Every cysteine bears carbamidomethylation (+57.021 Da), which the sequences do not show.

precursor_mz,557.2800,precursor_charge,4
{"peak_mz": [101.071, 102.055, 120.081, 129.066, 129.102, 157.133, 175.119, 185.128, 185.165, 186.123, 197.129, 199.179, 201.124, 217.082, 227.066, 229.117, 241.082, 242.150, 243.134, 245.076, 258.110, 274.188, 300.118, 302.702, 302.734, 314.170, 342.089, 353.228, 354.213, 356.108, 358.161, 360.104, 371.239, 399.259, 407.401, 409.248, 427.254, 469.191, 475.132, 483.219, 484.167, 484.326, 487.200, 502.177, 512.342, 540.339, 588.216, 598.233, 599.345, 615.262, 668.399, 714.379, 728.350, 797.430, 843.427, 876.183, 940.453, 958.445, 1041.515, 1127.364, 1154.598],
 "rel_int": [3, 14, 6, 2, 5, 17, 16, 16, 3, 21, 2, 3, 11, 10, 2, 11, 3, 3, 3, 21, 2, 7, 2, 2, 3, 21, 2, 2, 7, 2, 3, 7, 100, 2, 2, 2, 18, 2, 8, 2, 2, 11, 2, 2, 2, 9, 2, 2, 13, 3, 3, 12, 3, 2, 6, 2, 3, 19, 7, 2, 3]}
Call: ALEILQEEDLIDEDDIPVR at M+1 (85%); alternatively ALEILQ(deam)EEDLIDEDDIPVR (5%)
Deamidation and a 13C precursor both add about 1 Da.
Modified residues: none; Chemical formula: C96H157N23O37; Calculated mass: 2224.1111 Da; Cleavages seen: 16 of 18; Order taken from the database: A1-L2, E8-D9
Interpreted peaks under the best match:
371.24: y3
186.12: y3²⁺
314.17: b3
245.08: int ED
958.45: y8
427.25: b4
157.13: a2
175.12: y1
185.13: b2
102.06: imm E
599.35: y5
714.38: y6
229.12: int DL
201.12: int DL-CO
484.33: y4
217.08: int ED-CO
540.34: b5
475.13: int DEDD
354.21: y3-NH3
360.10: int DED
1041.52: b9
274.19: y2
843.43: y7
1154.60: b10
101.07: imm Q
242.15: int LQ
668.40: b6
940.45: y8-H2O
358.16: int EDL
243.13: int LE
512.34: a5
502.18: int QEED
258.11: int QE
227.07: int ED-H2O
399.26: a4
797.43: b7
409.25: b4-H2O
487.20: int EEDL
353.23: y3-H2O
197.13: int PV

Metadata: The sample under study is from Homo sapiens. Protein digestion was performed with trypsin. Fragmentation by HCD.